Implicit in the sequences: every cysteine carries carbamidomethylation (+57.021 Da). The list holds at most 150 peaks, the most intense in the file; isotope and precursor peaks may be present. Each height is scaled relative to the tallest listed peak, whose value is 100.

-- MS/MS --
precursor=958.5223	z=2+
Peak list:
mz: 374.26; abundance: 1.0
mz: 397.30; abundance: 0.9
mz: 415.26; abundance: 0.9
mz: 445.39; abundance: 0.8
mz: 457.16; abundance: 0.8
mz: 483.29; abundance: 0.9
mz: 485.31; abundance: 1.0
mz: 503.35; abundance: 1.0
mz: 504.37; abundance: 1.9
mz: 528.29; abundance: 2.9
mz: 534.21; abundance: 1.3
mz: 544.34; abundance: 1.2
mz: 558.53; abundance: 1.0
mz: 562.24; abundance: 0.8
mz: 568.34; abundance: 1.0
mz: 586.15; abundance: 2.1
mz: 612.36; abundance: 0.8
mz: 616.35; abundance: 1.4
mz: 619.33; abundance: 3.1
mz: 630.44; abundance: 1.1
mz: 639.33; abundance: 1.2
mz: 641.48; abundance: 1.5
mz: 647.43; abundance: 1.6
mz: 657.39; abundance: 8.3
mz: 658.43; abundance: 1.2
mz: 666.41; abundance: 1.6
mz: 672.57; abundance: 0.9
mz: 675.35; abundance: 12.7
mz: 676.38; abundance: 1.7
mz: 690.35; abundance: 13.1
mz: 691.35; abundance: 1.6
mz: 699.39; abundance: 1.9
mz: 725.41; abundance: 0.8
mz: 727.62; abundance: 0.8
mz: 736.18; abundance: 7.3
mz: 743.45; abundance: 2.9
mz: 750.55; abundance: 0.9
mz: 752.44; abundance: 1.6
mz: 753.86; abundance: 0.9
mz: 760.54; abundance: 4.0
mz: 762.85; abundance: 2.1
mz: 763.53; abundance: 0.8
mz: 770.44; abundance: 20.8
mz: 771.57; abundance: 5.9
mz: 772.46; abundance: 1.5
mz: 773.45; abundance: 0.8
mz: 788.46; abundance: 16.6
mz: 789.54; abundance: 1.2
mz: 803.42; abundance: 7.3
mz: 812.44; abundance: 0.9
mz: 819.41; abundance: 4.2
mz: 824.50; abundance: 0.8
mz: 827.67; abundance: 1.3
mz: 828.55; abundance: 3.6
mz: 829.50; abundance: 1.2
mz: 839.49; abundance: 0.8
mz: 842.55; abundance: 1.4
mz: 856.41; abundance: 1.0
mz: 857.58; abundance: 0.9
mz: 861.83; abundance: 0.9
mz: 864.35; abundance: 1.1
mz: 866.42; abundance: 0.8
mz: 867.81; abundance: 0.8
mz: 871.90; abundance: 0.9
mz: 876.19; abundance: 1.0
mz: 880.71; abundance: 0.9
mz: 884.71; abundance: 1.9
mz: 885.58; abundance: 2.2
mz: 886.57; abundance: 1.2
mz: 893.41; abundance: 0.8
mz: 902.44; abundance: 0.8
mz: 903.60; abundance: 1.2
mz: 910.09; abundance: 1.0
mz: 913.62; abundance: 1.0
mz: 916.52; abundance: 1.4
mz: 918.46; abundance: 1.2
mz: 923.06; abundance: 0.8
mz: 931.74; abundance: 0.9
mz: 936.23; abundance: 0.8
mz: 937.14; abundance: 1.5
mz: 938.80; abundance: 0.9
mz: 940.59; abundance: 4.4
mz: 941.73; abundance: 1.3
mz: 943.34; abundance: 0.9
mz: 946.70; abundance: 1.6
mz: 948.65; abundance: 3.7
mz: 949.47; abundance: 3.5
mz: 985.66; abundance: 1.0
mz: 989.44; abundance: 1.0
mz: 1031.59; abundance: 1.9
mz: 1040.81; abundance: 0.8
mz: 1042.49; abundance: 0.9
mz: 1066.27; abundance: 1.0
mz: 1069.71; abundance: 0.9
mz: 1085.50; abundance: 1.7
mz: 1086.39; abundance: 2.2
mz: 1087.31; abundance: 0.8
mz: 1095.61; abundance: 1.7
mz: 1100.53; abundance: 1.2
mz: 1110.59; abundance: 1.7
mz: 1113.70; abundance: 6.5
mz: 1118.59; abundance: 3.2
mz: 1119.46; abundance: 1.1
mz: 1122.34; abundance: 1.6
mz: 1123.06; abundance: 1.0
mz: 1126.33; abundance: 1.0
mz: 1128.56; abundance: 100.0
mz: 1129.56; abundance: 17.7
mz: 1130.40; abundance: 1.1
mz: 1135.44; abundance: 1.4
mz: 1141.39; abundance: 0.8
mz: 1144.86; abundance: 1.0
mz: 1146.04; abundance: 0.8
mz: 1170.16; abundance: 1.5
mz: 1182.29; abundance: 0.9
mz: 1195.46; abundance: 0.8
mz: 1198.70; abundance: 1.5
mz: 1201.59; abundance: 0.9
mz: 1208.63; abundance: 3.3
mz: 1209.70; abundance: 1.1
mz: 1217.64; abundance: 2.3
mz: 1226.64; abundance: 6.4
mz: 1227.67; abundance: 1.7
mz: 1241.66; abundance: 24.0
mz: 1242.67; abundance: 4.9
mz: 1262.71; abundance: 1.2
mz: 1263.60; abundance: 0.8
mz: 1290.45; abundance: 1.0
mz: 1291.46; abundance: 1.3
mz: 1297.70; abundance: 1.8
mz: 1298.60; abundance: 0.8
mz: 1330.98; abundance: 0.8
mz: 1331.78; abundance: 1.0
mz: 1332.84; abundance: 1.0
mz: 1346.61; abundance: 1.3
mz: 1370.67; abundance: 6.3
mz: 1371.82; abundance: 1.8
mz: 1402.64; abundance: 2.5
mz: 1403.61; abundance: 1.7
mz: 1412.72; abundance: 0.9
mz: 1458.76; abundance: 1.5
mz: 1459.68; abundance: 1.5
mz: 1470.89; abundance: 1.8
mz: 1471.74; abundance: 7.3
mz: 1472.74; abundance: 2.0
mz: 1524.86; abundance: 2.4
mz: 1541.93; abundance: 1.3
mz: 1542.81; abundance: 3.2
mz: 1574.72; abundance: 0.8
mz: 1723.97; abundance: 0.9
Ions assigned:
- y5+, 619.33
- y6+ +A, 690.35
- y7+ +I, 803.42
- y10+ +PDL, 1128.56
- y11+ +L, 1241.66
- y12+ +E, 1370.67
- y13+ +T, 1471.74
- y14+ +A, 1542.81
- y15++ +I, 828.55
- b6+, 675.35
- b7+ +L, 788.46
- b8+ +P, 885.58
- b10+ +DL, 1113.70
- b11+ +I, 1226.64
- y14-H2O++, 762.85
- y15-H2O++, 819.41
- b5-H2O+, 528.29
- b6-H2O+, 657.39
- b7-H2O+, 770.44
- b11-H2O+, 1208.63
- a7+, 760.54
- b6-H2O+ 13C, 658.43
- b6+ 13C, 676.38
- y6+ 13C, 691.35
- b7-H2O+ 13C, 771.57
- b7+ 13C, 789.54
- b8+ 13C, 886.57
- y10+ 13C, 1129.56
- b11-H2O+ 13C, 1209.70
- b11+ 13C, 1227.67
- y11+ 13C, 1242.67
- y12+ 13C, 1371.82
- y13+ 13C, 1472.74
Proposed sequence: LFIATELPDLIADETVR, confident, 99%
Calculated monoisotopic mass: 1915.0302 Da; Error: -0.1 ppm; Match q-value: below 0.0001

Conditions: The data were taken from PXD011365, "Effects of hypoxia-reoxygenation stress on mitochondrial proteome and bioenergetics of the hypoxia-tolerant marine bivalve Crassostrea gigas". In terms of species, the sample is from Magallana gigas. Proteolysis: trypsin. Fragments were measured at unit resolution, so match them within 0.5 m/z.